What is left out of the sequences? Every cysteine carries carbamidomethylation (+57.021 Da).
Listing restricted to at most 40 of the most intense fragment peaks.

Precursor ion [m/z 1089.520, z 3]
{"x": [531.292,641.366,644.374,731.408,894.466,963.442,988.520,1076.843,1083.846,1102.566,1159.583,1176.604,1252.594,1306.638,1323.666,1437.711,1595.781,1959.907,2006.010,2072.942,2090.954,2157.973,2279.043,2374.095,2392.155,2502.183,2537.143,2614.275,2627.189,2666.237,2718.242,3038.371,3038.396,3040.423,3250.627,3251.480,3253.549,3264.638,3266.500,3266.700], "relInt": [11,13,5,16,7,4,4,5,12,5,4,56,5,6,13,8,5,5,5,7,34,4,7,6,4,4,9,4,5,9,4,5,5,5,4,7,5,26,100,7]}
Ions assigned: y4 = 531.292 | y5 = 644.374 | y6 = 731.408 | y7 = 894.466 | y10 = 1176.604 | y11 = 1323.666 | y12 = 1437.711 | y14 = 1595.781 | y20 = 2279.043 | y21 = 2392.155 | b6 = 641.366 | b9 = 988.520 | b10 = 1102.566 | b11 = 1159.583 | b12 = 1306.638 | b19 = 2090.954 | y21-H2O = 2374.095 | b19-H2O = 2072.942 | b25-H2O = 2718.242 | precursor-NH3 3+ = 1083.846
Likeliest peptide: VQTALQSM[+15.9949]LNGFYDSGTNFPANYSIDIQR
Confidence: secure, 99%
Competing matches: -
PTMs: oxidation on M8
Bond coverage: 14 of 28
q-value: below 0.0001
Protein's organism: Chryseobacterium nematophagum
Residues whose order the peaks leave open: V1-Q6, S7-M8, Y13-S15, G16-T17, P20-N22, D26-R29

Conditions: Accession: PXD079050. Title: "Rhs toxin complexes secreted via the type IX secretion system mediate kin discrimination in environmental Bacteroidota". Taxon: Chryseobacterium nematophagum. The sample: material: culture supernatant (secreted proteins); genotype: wild type; time: overnight culture; extract: TCA precipitation. Peptides were produced with trypsin as the protease. Measured on timsTOF HT.